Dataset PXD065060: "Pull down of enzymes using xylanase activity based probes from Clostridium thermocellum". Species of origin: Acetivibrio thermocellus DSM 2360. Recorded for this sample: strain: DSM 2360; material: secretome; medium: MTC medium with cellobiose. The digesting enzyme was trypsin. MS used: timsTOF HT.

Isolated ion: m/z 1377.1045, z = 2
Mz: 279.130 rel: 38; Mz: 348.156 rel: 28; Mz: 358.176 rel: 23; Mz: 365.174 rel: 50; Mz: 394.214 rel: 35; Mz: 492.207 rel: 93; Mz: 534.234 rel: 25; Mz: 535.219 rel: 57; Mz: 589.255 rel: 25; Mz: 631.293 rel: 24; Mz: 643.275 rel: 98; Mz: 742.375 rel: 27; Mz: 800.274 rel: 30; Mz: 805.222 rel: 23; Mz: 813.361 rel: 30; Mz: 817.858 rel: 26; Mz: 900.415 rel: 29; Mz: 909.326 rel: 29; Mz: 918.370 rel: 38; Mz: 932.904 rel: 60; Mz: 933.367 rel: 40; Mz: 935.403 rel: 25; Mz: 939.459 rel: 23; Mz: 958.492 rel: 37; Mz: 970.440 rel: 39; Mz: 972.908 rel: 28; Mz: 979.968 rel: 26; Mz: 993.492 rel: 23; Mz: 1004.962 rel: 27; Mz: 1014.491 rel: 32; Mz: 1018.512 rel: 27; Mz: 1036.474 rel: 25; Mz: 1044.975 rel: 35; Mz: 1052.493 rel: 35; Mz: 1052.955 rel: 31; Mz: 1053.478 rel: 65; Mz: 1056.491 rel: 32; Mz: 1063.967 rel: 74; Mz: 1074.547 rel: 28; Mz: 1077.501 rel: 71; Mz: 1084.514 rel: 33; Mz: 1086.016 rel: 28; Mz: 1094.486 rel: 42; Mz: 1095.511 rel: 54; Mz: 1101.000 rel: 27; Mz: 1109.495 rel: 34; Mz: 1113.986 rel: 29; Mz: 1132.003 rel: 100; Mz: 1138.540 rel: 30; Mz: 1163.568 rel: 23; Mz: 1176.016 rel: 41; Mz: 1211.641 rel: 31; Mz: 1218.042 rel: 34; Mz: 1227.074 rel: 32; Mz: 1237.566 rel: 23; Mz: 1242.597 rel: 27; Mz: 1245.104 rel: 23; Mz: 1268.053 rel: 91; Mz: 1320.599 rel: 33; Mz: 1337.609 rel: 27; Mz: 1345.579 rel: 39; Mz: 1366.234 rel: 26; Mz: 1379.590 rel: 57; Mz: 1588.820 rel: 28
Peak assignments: no ion series assigned
Sequence: no confident match